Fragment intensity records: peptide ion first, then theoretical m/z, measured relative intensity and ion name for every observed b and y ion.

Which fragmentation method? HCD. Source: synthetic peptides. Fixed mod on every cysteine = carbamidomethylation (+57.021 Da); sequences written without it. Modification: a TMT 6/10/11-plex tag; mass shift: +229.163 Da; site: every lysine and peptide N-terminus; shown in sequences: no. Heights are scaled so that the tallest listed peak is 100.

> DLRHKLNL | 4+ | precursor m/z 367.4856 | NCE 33
peak 132.102 / 10 <y1>
peak 246.145 / 4 <y2>
peak 251.152 / 13 <b4^3+>
peak 307.695 / 17 <b3^2+>
peak 345.197 / 100 <b1>
peak 370.238 / 69 <b5^3+>
peak 376.224 / 16 <b4^2+>
peak 407.933 / 24 <b6^3+>
peak 445.947 / 64 <b7^3+>
peak 458.281 / 3 <b2>
peak 505.327 / 2 <y6^2+>
peak 554.853 / 3 <b5^2+>
peak 614.382 / 4 <b3>

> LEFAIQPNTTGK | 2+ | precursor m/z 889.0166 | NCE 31
peak 343.254 / 19 <b1>
peak 472.297 / 34 <b2>
peak 487.777 / 1 <y7^2+>
peak 619.365 / 20 <b3>
peak 690.402 / 68 <b4>
peak 803.486 / 82 <b5>
peak 846.488 / 3 <y6>
peak 974.547 / 100 <y7>
peak 1087.631 / 9 <y8>
peak 1158.668 / 7 <y9>
peak 1305.736 / 7 <y10>
peak 1434.779 / 4 <y11>

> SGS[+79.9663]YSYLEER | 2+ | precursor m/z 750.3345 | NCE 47
peak 175.119 / 100 <y1>
peak 304.162 / 69 <y2>
peak 317.202 / 24 <b1>
peak 374.224 / 18 <b2>
peak 433.204 / 6 <y3>
peak 541.222 / 1 <b3>
peak 546.288 / 7 <y4>
peak 709.352 / 6 <y5>
peak 796.384 / 5 <y6>
peak 959.447 / 3 <y7>

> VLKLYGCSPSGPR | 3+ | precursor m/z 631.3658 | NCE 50
peak 165.100 / 3 <y3^2+>
peak 175.119 / 97 <y1>
peak 272.172 / 20 <y2>
peak 329.193 / 22 <y3>
peak 329.239 / 100 <b1>
peak 400.294 / 45 <b3^2+>
peak 416.225 / 9 <y4>
peak 442.323 / 49 <b2>
peak 456.836 / 37 <b4^2+>
peak 513.278 / 40 <y5>
peak 538.368 / 20 <b5^2+>
peak 566.878 / 17 <b6^2+>
peak 600.310 / 12 <y6>
peak 646.894 / 7 <b7^2+>
peak 760.341 / 6 <y7>
peak 799.581 / 8 <b3>
peak 817.362 / 20 <y8>
peak 980.425 / 19 <y9>
peak 1093.510 / 13 <y10>

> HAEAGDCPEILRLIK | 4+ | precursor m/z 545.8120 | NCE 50
peak 184.118 / 22 <b1^2+>
peak 219.637 / 10 <b2^2+>
peak 284.158 / 20 <b3^2+>
peak 319.677 / 7 <b4^2+>
peak 348.187 / 3 <b5^2+>
peak 367.229 / 100 <b1>
peak 376.276 / 34 <y1>
peak 379.776 / 1 <y4^2+>
peak 405.701 / 3 <b6^2+>
peak 436.318 / 3 <y5^2+>
peak 438.266 / 41 <b2>
peak 489.360 / 14 <y2>
peak 492.860 / 8 <y6^2+>
peak 557.381 / 8 <y7^2+>
peak 567.309 / 26 <b3>
peak 602.444 / 14 <y3>
peak 605.908 / 14 <y8^2+>
peak 638.346 / 7 <b4>
peak 685.923 / 3 <y9^2+>
peak 695.367 / 3 <b5>
peak 810.394 / 10 <b6>

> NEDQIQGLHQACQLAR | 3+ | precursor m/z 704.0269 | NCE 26
peak 492.246 / 100 <y8^2+>
peak 632.828 / 100 <b9^2+>
peak 696.857 / 100 <b10^2+>
peak 718.366 / 50 <y6>
peak 761.899 / 50 <y13^2+>
peak 846.425 / 100 <y7>
peak 983.484 / 50 <y8>
peak 1127.589 / 50 <b8>

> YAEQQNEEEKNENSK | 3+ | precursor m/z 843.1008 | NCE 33
peak 376.276 / 27 <y1>
peak 393.234 / 89 <b1>
peak 463.308 / 22 <y2>
peak 464.271 / 55 <b2>
peak 577.351 / 57 <y3>
peak 589.351 / 82 <y6^2+>
peak 593.313 / 100 <b3>
peak 653.872 / 54 <y7^2+>
peak 706.393 / 27 <y4>
peak 718.393 / 59 <y8^2+>
peak 721.372 / 24 <b4>
peak 782.915 / 17 <y9^2+>
peak 820.436 / 57 <y5>
peak 849.430 / 24 <b5>
peak 854.433 / 17 <b10^2+>
peak 903.965 / 24 <y11^2+>
peak 911.455 / 25 <b11^2+>
peak 963.473 / 23 <b6>
peak 967.995 / 69 <y12^2+>
peak 975.976 / 26 <b12^2+>
peak 1032.516 / 30 <y13^2+>
peak 1032.997 / 82 <b13^2+>
peak 1068.034 / 90 <y14^2+>
peak 1092.516 / 20 <b7>
peak 1221.558 / 28 <b8>